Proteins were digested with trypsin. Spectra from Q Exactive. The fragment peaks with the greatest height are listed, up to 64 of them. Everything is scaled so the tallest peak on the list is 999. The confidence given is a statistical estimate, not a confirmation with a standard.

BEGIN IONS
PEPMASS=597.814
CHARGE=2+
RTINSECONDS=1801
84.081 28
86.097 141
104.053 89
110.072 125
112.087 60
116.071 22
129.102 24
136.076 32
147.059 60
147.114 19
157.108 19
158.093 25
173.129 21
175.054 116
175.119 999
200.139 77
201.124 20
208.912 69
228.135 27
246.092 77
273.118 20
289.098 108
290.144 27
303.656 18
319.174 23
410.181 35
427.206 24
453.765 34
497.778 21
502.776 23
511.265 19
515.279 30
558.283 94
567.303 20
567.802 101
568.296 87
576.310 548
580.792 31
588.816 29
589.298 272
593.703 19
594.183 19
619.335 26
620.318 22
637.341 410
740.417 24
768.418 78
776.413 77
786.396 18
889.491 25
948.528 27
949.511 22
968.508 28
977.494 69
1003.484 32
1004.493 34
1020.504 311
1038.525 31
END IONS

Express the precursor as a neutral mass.
Multiplying (m/z − 1.00728) by 2 gives a neutral mass of 1193.613 Da.

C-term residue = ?
R, that is, arginine.

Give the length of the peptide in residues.
9 residues in total.

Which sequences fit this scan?
- (carb)-MNLRPLHDR, probability 90%

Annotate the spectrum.
175.119	y1
290.144	y2
427.206	y3
637.341	y5
319.174	y5(2+)
453.765	y7(2+)
175.054	b1
289.098	b2
558.283	b4
768.418	b6
1020.504	b8
157.108	y1-H2O
158.093	y1-NH3
273.118	y2-NH3
410.181	y3-NH3
619.335	y5-H2O
620.318	y5-NH3
776.413	y6-NH3
1003.484	b8-NH3
147.059	a1
589.298	prec-NH3(2+)
200.139	internal NL-CO
228.135	internal NL
86.097	imm L/I
104.053	imm M
110.072	imm H
112.087	imm R-NH3
1004.493	b8-NH3+i

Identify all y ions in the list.
y1, y2, y3, y5 and y7.

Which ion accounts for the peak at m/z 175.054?
The ion observed at m/z 175.054 is b1. It represents the first residue (M), charge 1+.

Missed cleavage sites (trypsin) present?
None were missed.

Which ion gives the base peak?
The signal at m/z 175.119 corresponds to y1, namely the last residue (R), charge 1+.